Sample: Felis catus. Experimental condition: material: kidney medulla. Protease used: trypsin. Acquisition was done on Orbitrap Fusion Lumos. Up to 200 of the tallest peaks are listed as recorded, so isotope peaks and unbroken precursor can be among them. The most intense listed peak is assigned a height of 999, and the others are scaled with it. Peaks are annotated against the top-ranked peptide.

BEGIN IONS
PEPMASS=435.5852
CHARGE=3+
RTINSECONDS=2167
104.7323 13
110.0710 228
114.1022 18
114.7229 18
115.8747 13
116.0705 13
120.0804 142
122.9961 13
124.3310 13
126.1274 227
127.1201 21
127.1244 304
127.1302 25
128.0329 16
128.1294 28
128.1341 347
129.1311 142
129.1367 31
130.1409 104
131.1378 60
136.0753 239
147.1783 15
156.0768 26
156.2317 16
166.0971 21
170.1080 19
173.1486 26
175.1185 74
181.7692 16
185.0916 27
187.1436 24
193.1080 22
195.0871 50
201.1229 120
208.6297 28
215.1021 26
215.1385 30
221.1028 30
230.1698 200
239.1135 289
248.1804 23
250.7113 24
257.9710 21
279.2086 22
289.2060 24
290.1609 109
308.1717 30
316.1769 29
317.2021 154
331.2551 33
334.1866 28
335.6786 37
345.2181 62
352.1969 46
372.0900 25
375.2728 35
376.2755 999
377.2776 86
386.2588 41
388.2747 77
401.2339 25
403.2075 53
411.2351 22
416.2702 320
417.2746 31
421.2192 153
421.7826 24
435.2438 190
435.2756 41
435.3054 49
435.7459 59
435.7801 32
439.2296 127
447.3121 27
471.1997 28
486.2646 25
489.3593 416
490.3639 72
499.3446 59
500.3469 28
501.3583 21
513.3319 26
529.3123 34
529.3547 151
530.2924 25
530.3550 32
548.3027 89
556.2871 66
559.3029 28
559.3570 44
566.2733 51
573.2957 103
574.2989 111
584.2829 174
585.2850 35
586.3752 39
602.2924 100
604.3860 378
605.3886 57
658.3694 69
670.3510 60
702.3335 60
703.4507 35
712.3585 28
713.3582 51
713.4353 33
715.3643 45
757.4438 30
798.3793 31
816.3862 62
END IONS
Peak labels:
y(1) +K[+229.1629]: 376.28
y(2) +I: 489.36
y(3) +D: 604.39
y(4) +V: 703.45
b(2) +HT: 239.11
b(3) +L: 352.20
b(4) +S: 439.23
b(5) +Y: 602.29
b(7) +VD: 816.39
y(3)-H2O: 586.38
b(2)-H2O: 221.10
b(3)-H2O: 334.19
b(4)-H2O: 421.22
b(5)-H2O: 584.28
b(7)-H2O: 798.38
a(4): 411.24
a(5): 574.30
int. TL-CO: 187.14
int. LS: 201.12
int. VD: 215.10
int. TL: 215.14
imm H: 110.07
imm Y: 136.08
intact tag: 230.17
reporter: 126.13
reporter: 127.12
reporter: 127.12
reporter: 127.13
reporter: 128.13
reporter: 128.13
reporter: 129.13
reporter: 129.14
reporter: 130.14
reporter: 131.14
y(1) iso1: 377.28
y(2) iso1: 490.36
b(5)-H2O iso1: 585.29
y(3) iso1: 605.39
Match: HTLSYVDIK[+229.1629] [firm, 99%]
Monoisotopic mass: 1303.7339 Da | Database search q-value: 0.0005 | Protein match: Succinate dehydrogenase [ubiquinone] flavoprotein subunit, mitochondrial (SDHA, A0ABI7VTC6)